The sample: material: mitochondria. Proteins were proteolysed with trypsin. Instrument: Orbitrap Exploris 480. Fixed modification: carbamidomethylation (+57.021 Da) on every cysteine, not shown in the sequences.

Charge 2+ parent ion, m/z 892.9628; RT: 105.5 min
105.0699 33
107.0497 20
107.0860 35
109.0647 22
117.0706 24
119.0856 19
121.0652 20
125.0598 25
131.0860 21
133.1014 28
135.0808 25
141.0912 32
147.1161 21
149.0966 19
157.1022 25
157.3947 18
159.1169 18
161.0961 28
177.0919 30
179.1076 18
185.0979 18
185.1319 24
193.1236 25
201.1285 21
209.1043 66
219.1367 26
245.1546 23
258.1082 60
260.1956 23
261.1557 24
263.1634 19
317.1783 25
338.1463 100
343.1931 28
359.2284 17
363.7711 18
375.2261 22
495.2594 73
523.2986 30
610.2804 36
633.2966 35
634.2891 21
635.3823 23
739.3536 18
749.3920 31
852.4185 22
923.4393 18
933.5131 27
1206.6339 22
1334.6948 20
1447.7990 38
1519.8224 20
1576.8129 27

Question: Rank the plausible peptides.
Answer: AHEIQGIIALEN[Deamidated]SFNK
Assignment confidence: 98%
Alternative assignments: -

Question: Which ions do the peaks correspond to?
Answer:
209.1043: b2
261.1557: y2
338.1463: b3
495.2594: y4
610.2804: y5
749.3920: b7
852.4185: y7
923.4393: y8
933.5131: b9
1206.6339: y11
1334.6948: y12
1447.7990: y13
1576.8129: y14

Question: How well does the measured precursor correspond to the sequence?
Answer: Computed m/z 892.9625, giving +0.3 ppm error.

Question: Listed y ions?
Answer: y2, y4, y5, y7, y8, y11, y12, y13 and y14.